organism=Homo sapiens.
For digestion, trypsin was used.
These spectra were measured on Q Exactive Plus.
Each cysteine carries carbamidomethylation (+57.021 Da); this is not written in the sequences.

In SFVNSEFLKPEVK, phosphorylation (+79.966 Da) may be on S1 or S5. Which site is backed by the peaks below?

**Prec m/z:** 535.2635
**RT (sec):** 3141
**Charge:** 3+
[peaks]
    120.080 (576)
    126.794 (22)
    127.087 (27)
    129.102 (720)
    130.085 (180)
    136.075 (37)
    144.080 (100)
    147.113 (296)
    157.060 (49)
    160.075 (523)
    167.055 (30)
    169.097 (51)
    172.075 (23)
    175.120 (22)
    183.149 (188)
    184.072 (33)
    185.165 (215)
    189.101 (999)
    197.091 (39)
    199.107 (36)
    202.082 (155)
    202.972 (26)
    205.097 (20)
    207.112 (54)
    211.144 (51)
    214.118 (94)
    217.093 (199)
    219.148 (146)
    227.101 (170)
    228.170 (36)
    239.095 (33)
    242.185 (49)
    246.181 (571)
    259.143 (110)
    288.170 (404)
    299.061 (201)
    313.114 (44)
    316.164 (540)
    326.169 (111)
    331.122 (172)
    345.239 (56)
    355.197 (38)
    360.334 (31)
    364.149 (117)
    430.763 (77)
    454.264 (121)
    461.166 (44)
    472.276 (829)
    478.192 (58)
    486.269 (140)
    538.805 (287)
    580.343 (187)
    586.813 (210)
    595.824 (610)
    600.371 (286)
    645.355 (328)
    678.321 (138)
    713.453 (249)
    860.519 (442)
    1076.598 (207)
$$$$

It is on S1, making the peptide S[Phospho]FVNSEFLKPEVK. Evidence: y9^2+ at 538.805, y10^2+ at 595.824 and y11^2+ at 645.355. Fits S1. Does not fit S5.

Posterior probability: 0.99
Assignments: 147.113 y1; 246.181 y2; 472.276 y4; 600.371 y5; 713.453 y6; 860.519 y7; 430.763 y7^2+; 1076.598 y9; 538.805 y9^2+; 595.824 y10^2+; 645.355 y11^2+; 129.102 y1-H2O; 130.085 y1-NH3; 228.170 y2-H2O; 454.264 y4-H2O; 586.813 y10-H2O^2+; 316.164 b3-H3PO4; 184.072 int(NS-H2O); 199.107 int(PE-CO); 202.082 int(NS); 214.118 int(VN); 227.101 int(PE); 242.185 int(LK); 313.114 int(NSE-H2O); 326.169 int(PEV); 331.122 int(NSE); 355.197 int(KPE); 364.149 int(SEF); 478.192 int(NSEF); 120.080 imm. F